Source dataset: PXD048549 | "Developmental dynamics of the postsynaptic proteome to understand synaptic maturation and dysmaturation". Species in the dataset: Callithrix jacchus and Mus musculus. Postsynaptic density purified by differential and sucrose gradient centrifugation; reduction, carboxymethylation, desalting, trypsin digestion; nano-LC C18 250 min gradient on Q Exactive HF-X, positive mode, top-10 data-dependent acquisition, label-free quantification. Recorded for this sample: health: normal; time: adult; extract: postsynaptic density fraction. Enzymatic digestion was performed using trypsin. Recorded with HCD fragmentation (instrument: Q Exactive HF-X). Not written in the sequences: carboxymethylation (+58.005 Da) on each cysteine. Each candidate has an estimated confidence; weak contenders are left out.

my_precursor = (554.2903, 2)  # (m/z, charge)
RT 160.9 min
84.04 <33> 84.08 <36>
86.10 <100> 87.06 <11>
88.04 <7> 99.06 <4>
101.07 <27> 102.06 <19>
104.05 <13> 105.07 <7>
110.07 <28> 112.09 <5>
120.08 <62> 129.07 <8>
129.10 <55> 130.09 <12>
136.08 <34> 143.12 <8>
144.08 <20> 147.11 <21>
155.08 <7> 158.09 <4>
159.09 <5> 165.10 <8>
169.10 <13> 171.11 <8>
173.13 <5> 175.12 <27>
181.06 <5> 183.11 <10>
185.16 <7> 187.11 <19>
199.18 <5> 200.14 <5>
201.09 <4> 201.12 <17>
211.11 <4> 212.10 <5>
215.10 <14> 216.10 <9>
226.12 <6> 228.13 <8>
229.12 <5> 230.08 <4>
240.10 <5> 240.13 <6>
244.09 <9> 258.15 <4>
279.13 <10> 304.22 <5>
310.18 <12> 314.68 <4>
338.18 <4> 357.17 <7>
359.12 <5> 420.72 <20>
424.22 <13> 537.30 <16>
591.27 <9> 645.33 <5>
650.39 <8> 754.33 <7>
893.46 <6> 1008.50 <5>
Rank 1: VDNEILNYK
Conf.: very strong, 99%
Also possible: none close
Chemical formula: C49H78N12O17
Monoisotopic mass: 1106.5608 Da
Bond coverage: 7 of 8
Residues the ladder does not order: N3-E4
Explained peaks:
84.04 <33>[immonium E-H2O] 84.08 <36>[immonium K-NH3]
86.10 <100>[immonium L/I] 87.06 <11>[immonium N]
88.04 <7>[immonium D] 99.06 <4>[?]
101.07 <27>[?] 102.06 <19>[immonium E]
104.05 <13>[?] 105.07 <7>[?]
110.07 <28>[?] 112.09 <5>[?]
120.08 <62>[?] 129.07 <8>[?]
129.10 <55>[y1-H2O] 130.09 <12>[y1-NH3]
136.08 <34>[immonium Y] 143.12 <8>[?]
144.08 <20>[?] 147.11 <21>[y1]
155.08 <7>[?] 158.09 <4>[?]
159.09 <5>[?] 165.10 <8>[?]
169.10 <13>[?] 171.11 <8>[?]
173.13 <5>[?] 175.12 <27>[?]
181.06 <5>[?] 183.11 <10>[?]
185.16 <7>[?] 187.11 <19>[a2]
199.18 <5>[?] 200.14 <5>[?]
201.09 <4>[?] 201.12 <17>[?]
211.11 <4>[?] 212.10 <5>[?]
215.10 <14>[b2] 216.10 <9>[?]
226.12 <6>[?] 228.13 <8>[?]
229.12 <5>[?] 230.08 <4>[?]
240.10 <5>[?] 240.13 <6>[?]
244.09 <9>[?] 258.15 <4>[?]
279.13 <10>[?] 304.22 <5>[?]
310.18 <12>[y2] 314.68 <4>[?]
338.18 <4>[?] 357.17 <7>[int. NEI]
359.12 <5>[int. DNE] 420.72 <20>[?]
424.22 <13>[y3] 537.30 <16>[y4]
591.27 <9>[?] 645.33 <5>[?]
650.39 <8>[y5] 754.33 <7>[?]
893.46 <6>[?] 1008.50 <5>[y8]